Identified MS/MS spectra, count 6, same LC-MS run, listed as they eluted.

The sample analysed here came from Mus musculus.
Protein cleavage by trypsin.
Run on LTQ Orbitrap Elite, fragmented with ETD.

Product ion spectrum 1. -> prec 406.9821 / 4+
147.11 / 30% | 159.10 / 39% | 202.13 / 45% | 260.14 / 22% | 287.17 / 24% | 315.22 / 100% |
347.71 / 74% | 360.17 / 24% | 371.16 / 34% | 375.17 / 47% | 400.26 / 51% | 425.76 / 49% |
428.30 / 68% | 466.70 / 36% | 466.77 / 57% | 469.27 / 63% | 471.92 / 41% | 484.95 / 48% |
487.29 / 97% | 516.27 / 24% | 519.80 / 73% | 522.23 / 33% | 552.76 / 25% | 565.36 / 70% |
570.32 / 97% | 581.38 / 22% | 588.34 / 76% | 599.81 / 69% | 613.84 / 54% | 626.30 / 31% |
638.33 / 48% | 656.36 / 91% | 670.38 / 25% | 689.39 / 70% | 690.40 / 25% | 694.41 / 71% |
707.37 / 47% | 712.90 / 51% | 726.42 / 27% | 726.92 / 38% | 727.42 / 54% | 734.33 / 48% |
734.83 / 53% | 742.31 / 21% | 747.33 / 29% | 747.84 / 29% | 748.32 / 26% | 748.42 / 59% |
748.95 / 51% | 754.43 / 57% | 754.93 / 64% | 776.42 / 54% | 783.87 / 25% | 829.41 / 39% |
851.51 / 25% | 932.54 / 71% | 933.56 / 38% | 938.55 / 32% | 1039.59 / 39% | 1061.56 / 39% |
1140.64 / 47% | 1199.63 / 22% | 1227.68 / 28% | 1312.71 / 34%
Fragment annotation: 147.11 -> y1 | 581.38 -> y5 | 202.13 -> z2 | 315.22 -> z3 | 428.30 -> z4 | 565.36 -> z5 | 694.41 -> z6 | 347.71 -> z6^2 | 425.76 -> z7^2 | 469.27 -> z8^2 | 519.80 -> z9^2 | 570.32 -> z10^2 | 613.84 -> z11^2 | 670.38 -> z12^2 | 754.43 -> z14^2 | 287.17 -> c3 | 400.26 -> c4 | 487.29 -> c5 | 588.34 -> c6 | 689.39 -> c7 | 776.42 -> c8 | 466.77 -> c9^2 | 1061.56 -> c10 | 599.81 -> c11^2 | 656.36 -> c12^2 | 712.90 -> c13^2 | 748.42 -> c14^2 | 851.51 -> z7+H | 938.55 -> z8+H | 1039.59 -> z9+H | 1140.64 -> z10+H | 1227.68 -> z11+H | 754.93 -> z14^2+i
Peptide matches: {"TAPLSTTSREHILAK": 0.99}
Molecular formula: C70H121N21O23
Explained intensity: 62%
Source protein: Sarcoplasmic/endoplasmic reticulum calcium ATPase 3 (Atp2a3, Q64518)

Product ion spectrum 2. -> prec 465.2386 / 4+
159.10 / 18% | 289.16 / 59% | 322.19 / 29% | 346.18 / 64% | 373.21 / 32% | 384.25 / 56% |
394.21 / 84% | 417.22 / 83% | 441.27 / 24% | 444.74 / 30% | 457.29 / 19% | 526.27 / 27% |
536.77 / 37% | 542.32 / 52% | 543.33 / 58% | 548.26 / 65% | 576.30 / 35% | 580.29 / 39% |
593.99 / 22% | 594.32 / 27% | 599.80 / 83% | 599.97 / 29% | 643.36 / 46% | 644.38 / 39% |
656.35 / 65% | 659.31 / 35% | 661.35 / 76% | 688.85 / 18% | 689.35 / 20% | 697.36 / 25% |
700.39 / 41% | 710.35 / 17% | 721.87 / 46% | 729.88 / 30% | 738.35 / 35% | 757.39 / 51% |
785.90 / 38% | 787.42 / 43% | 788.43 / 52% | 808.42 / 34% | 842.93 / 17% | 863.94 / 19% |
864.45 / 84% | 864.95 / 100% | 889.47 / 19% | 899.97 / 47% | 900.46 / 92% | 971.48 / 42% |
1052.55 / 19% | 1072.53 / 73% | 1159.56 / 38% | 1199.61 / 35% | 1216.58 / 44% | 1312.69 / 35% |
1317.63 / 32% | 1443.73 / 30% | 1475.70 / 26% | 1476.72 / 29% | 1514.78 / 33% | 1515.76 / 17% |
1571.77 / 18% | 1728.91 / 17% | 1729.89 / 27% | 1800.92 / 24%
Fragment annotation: 457.29 -> y4 | 384.25 -> z3 | 441.27 -> z4 | 542.32 -> z5 | 643.36 -> z6 | 322.19 -> z6^2 | 700.39 -> z7 | 787.42 -> z8 | 394.21 -> z8^2 | 444.74 -> z9^2 | 526.27 -> z10^2 | 599.80 -> z11^2 | 656.35 -> z12^2 | 721.87 -> z13^2 | 757.39 -> z14^2 | 785.90 -> z15^2 | 863.94 -> z16^2 | 576.30 -> z16^3 | 289.16 -> c2 | 346.18 -> c3 | 417.22 -> c4 | 548.26 -> c5 | 661.35 -> c6 | 808.42 -> c7 | 971.48 -> c8 | 1072.53 -> c9 | 536.77 -> c9^2 | 1159.56 -> c10 | 580.29 -> c10^2 | 1216.58 -> c11 | 1317.63 -> c12 | 659.31 -> c12^2 | 1475.70 -> c14 | 738.35 -> c14^2 | 543.33 -> z5+H | 644.38 -> z6+H | 788.43 -> z8+H | 889.47 -> z9+H | 1052.55 -> z10+H | 1199.61 -> z11+H | 1312.69 -> z12+H | 1443.73 -> z13+H | 1514.78 -> z14+H
Peptide matches: {"DRGAMIFYTSGTTGRPK": 0.99}
Molecular formula: C80H128N24O25S
Explained intensity: 73%
Source protein: Malonate--CoA ligase ACSF3, mitochondrial (Acsf3, Q3URE1)

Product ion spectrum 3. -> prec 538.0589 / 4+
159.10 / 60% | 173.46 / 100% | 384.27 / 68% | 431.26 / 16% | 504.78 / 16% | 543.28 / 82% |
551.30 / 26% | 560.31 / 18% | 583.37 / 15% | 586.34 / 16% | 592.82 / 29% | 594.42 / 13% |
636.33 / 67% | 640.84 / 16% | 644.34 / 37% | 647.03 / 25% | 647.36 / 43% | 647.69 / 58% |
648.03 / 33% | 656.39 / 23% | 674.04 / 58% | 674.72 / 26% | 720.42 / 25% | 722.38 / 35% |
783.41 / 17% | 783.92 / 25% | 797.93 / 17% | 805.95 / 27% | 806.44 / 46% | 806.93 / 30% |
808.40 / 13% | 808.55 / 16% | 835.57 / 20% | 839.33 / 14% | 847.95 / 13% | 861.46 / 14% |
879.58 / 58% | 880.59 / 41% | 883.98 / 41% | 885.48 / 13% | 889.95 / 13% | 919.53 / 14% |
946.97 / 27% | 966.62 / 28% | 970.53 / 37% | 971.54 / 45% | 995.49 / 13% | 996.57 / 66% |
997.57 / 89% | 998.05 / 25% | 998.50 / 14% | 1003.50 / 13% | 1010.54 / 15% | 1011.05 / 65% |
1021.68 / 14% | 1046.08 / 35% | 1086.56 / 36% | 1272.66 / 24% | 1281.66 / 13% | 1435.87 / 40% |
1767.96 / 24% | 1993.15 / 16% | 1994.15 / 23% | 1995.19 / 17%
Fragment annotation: 159.10 -> z1 | 543.28 -> z9^2 | 592.82 -> z10^2 | 636.33 -> z11^2 | 722.38 -> z13^2 | 883.98 -> z16^2 | 674.04 -> z18^3 | 384.27 -> c3 | 594.42 -> c5 | 808.55 -> c7 | 879.58 -> c8 | 966.62 -> c9 | 1435.87 -> c13 | 996.57 -> c18^2 | 1086.56 -> z9+H | 1272.66 -> z11+H | 1767.96 -> z16+H
Peptide matches: {"LRPIPITASVEIQEPSSRR": 0.99}
Molecular formula: C93H161N29O29
Explained intensity: 37%

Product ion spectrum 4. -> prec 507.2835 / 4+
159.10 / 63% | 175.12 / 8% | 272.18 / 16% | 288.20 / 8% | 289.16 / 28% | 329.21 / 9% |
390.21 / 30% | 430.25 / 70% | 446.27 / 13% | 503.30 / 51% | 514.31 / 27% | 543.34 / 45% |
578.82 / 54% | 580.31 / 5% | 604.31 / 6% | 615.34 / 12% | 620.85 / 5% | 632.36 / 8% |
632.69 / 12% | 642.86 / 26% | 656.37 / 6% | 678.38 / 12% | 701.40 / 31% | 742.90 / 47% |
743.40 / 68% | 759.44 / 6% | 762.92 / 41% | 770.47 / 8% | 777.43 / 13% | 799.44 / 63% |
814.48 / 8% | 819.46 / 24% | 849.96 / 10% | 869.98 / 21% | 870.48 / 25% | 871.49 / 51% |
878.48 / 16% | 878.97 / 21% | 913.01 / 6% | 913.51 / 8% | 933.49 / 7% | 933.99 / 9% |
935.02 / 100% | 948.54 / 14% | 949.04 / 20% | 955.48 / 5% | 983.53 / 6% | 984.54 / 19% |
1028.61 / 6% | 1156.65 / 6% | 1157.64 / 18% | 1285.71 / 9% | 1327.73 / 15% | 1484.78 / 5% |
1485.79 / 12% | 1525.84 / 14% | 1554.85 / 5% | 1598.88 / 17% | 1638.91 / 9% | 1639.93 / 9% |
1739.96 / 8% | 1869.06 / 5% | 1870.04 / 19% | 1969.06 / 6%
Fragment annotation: 175.12 -> y1 | 288.20 -> y2 | 446.27 -> y4 | 759.44 -> y7 | 159.10 -> z1 | 272.18 -> z2 | 329.21 -> z3 | 430.25 -> z4 | 543.34 -> z5 | 762.92 -> z14^2 | 819.46 -> z15^2 | 869.98 -> z16^2 | 632.36 -> z17^3 | 289.16 -> c2 | 390.21 -> c3 | 503.30 -> c4 | 701.40 -> c6 | 814.48 -> c7 | 514.31 -> c9^2 | 1156.65 -> c10 | 578.82 -> c10^2 | 642.86 -> c11^2 | 678.38 -> c12^2 | 1484.78 -> c13 | 742.90 -> c13^2 | 799.44 -> c14^2 | 849.96 -> c15^2 | 878.48 -> c16^2 | 935.02 -> c17^2 | 1327.73 -> z12+H | 1525.84 -> z14+H | 1739.96 -> z16+H | 632.69 -> z17^3+i | 743.40 -> c13^2+i | 870.48 -> z16^2+i | 878.97 -> c16^2+i
Peptide matches: {"DRTLTPLGREQAELTGLR": 0.99}
Molecular formula: C85H148N28O29
Explained intensity: 76%
Source protein: Serine/threonine-protein phosphatase PGAM5, mitochondrial (Pgam5, Q8BX10)

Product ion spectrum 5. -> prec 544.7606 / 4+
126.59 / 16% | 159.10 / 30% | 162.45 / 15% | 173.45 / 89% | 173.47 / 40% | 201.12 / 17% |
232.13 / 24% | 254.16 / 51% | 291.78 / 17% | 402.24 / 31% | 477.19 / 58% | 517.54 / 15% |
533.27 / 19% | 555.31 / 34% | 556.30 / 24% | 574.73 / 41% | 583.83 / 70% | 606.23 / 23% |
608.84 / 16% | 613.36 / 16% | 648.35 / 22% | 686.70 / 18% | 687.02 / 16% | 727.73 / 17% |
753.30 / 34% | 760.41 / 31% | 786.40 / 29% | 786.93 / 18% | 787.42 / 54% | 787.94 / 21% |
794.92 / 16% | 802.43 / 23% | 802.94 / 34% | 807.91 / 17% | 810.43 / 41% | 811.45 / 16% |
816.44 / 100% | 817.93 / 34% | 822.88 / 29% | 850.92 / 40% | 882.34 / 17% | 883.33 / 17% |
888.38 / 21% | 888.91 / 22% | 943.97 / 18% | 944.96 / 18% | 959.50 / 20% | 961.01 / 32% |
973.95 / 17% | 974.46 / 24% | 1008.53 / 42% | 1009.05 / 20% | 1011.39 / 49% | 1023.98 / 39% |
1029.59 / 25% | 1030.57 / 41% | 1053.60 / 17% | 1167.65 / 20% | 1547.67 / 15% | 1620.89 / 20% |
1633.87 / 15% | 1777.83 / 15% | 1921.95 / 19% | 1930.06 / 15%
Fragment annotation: 477.19 -> z4 | 606.23 -> z5 | 753.30 -> z6 | 882.34 -> z7 | 1011.39 -> z8 | 574.73 -> z9^2 | 822.88 -> z13^2 | 232.13 -> c2 | 402.24 -> c4 | 533.27 -> c5 | 760.41 -> c7 | 1029.59 -> c9 | 583.83 -> c10^2 | 648.35 -> c11^2 | 786.40 -> c13^2 | 850.92 -> c14^2 | 943.97 -> c16^2 | 1023.98 -> c17^2
Peptide matches: {"DVLGMQVLRHEEFEEGC(+57.02)K": 0.99}
Molecular formula: C92H146N26O31S2
Explained intensity: 33%
Source protein: Glyoxalase domain-containing protein 4 (Glod4, Q9CPV4)

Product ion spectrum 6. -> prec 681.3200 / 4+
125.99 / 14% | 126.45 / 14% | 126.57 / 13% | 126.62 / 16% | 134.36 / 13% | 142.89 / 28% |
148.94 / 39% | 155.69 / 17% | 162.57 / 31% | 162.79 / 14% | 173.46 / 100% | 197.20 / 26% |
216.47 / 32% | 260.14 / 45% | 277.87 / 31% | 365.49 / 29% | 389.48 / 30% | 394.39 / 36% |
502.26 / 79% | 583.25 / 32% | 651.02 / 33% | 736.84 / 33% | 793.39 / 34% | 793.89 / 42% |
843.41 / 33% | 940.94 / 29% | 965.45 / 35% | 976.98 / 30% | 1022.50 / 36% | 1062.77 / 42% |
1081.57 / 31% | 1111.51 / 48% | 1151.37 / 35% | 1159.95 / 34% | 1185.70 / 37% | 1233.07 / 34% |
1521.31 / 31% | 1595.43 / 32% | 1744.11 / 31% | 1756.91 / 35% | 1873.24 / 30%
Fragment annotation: 260.14 -> z2 | 502.26 -> z4 | 736.84 -> z11^2 | 793.39 -> z12^2 | 940.94 -> c14^2 | 1111.51 -> c17^2 | 793.89 -> z12^2+i
Peptide matches: {"EHPWEVMPDLYFYRDPEEIEK": 0.90}
Molecular formula: C126H176N28O38S
Explained intensity: 23%
Source protein: Small ribosomal subunit protein uS2 (Rpsa, P14206)